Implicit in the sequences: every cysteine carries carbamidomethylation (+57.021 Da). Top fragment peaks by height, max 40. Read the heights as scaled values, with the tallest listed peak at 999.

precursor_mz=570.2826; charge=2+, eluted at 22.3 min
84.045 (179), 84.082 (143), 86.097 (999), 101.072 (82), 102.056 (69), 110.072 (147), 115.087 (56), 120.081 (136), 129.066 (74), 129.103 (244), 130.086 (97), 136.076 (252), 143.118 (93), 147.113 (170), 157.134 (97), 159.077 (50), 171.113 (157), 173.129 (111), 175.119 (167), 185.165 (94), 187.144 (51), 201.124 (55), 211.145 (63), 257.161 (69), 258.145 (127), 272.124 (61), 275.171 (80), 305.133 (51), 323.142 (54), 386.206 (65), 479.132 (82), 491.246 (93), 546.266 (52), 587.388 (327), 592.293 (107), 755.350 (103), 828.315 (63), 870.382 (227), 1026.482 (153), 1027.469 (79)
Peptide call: LGVDYTSEQK
Chance of being right: 0.99
Calculated mass: 1138.5506 Da
Error: +0.0 ppm
Share of listed intensity explained: 66%
Backbone bonds with an ion: 8 of 9
Neutral mass: 1138.551 Da
Identified fragments: 84.045 = imm. E-H2O, 84.082 = imm. K-NH3, 86.097 = imm. L/I, 101.072 = imm. Q, 102.056 = imm. E, 129.103 = y1-H2O, 130.086 = y1-NH3, 136.076 = imm. Y, 143.118 = a2, 147.113 = y1, 171.113 = b2, 257.161 = y2-H2O, 258.145 = y2-NH3, 272.124 = internal GVD, 275.171 = y2, 386.206 = y3-H2O, 491.246 = y4, 592.293 = y5, 755.350 = y6, 870.382 = y7, 1026.482 = y9

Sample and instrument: Digested with trypsin. Precursor fragmentation: HCD.